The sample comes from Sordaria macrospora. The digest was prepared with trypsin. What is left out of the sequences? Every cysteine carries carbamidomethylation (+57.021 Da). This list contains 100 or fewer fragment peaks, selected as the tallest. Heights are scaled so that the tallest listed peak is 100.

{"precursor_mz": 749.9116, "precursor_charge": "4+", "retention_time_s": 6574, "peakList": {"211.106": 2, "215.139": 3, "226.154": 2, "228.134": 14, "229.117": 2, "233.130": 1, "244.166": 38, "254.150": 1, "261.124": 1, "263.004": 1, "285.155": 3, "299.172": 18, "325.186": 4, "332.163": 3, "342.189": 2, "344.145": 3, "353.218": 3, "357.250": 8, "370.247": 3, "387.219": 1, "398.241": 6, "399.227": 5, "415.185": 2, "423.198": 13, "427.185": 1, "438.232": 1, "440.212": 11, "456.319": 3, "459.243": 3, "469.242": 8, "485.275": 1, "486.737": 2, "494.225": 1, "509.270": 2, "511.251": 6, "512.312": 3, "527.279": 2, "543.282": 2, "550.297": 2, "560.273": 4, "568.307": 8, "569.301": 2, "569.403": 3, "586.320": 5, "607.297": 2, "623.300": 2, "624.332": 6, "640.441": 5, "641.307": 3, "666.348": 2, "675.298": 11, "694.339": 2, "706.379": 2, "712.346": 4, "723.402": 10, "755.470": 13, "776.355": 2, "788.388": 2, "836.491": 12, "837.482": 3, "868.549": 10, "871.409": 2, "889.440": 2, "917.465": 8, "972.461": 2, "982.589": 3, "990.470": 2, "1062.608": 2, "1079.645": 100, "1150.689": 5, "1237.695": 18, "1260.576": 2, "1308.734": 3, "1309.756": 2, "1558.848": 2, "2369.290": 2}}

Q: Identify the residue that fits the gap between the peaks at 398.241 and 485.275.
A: Here the gap is 87.034, a match for serine (S) with its residue mass of 87.032.

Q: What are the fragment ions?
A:
  1079.645 y(10)
  244.166 y(2)
  299.172 b(3)
  228.134 b(2)
  755.470 y(7)
  675.298 internal PYALDD
  440.212 internal PNLD
  868.549 y(8)
  568.307 b(6)-H2O
  357.250 y(3)
  917.465 b(9)
  511.251 internal PNLDA
  624.332 internal PNLDAI
  398.241 b(4)
  586.320 b(6)
  640.441 y(6)
  399.227 internal DAIV
  1150.689 y(11)
  325.186 internal PNL
  560.273 internal PYALD
  456.319 y(4)
  1308.734 y(13)
  215.139 internal LT
  370.247 a(4)
  569.403 y(5)
  285.155 internal NAV
  344.145 internal LDD
  332.163 internal PYA
  982.589 y(9)
  226.154 y(2)-H2O
  569.301 b(6)-NH3
  415.185 internal ALDD
  211.106 b(2)-NH3
  1062.608 y(10)-NH3
  666.348 b(7)-NH3
  229.117 internal LD
  485.275 b(5)
  261.124 internal PY
  233.130 internal PY-CO

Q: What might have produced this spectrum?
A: INAVSTPYALDDLTTLASAPNLDAIVIPK 0.99

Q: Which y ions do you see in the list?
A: y2, y3, y4, y5, y6, y7, y8, y9, y10, y11 and y13.

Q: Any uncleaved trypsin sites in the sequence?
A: Zero.

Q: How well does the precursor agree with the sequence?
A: Calculated m/z 749.9102 implies an error of +1.8 ppm.